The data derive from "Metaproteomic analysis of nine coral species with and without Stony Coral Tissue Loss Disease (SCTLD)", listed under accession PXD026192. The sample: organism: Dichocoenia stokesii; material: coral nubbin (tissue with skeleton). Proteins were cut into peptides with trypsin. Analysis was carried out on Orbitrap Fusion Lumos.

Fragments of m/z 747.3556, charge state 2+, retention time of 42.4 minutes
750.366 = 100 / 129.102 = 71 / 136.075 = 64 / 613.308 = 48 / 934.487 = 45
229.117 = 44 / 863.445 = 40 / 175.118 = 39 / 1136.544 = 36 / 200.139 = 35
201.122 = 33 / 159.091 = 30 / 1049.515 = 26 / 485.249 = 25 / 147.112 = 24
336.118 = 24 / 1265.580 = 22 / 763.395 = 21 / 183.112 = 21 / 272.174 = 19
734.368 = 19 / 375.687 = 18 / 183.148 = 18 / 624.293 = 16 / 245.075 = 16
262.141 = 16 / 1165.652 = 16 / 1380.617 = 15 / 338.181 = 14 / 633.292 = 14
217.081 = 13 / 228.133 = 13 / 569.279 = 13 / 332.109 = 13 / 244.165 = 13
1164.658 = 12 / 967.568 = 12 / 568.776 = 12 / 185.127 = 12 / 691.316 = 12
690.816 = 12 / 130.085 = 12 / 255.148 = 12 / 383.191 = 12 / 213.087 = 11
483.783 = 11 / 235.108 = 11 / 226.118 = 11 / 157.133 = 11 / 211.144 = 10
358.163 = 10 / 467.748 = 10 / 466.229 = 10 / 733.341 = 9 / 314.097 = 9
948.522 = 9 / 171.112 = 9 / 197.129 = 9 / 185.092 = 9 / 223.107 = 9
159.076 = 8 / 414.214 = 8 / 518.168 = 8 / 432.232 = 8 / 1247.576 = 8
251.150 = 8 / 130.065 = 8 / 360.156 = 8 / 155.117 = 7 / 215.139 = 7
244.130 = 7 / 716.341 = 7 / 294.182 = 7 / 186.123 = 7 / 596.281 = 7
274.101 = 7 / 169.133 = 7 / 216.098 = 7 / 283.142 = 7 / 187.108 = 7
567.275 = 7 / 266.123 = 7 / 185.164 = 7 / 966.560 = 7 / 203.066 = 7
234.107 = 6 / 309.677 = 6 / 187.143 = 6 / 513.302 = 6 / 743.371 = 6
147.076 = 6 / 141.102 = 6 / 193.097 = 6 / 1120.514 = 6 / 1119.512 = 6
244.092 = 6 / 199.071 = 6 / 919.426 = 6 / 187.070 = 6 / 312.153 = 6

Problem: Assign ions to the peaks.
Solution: 175.118 [y1 +R], 338.181 [y2 +Y], 485.249 [y3 +F], 613.308 [y4 +Q], 750.366 [y5 +H], 863.445 [y6 +L], 432.232 [y6^2], 934.487 [y7 +A], 467.748 [y7^2], 1049.515 [y8 +N[+0.9840]], 1136.544 [y9 +S], 568.776 [y9^2], 1265.580 [y10 +E], 633.292 [y10^2], 1380.617 [y11 +D], 690.816 [y11^2], 229.117 [b2 +LD], 358.163 [b3 +E], 596.281 [y4-NH3], 733.341 [y5-NH3], 1119.512 [y9-NH3], 1247.576 [y10-H2O], 624.293 [y10-H2O^2], 201.122 [a2], 157.133 [int(AL-CO)], 159.076 [int(N[+0.9840]A-CO)], 185.127 [int(AL)], 187.070 [int(N[+0.9840]A)], 199.071 [int(ES-H2O)], 203.066 [int(SN[+0.9840])], 217.081 [int(ES)], 245.075 [int(DE)], 251.150 [int(LH)], 266.123 [int(HQ)], 274.101 [int(SN[+0.9840]A)], 314.097 [int(DES-H2O)], 332.109 [int(DES)], 136.075 [imm Y], 569.279 [y9^2 isotope], 691.316 [y11^2 isotope], 1120.514 [y9-NH3 isotope]

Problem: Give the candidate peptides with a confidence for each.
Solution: LDESN[+0.9840]ALHQFYR
Conf.: 0.99

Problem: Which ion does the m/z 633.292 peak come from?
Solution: The peak at m/z 633.292 comes from y10^2, that is, the last 10 residues (ESNALHQFYR), charge 2+.

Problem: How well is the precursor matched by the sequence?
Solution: Calculated m/z 747.3546 implies an error of +1.3 ppm.

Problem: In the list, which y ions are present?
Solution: y1, y2, y3, y4, y5, y6, y7, y8, y9, y10 and y11.

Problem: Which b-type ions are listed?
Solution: b2 and b3.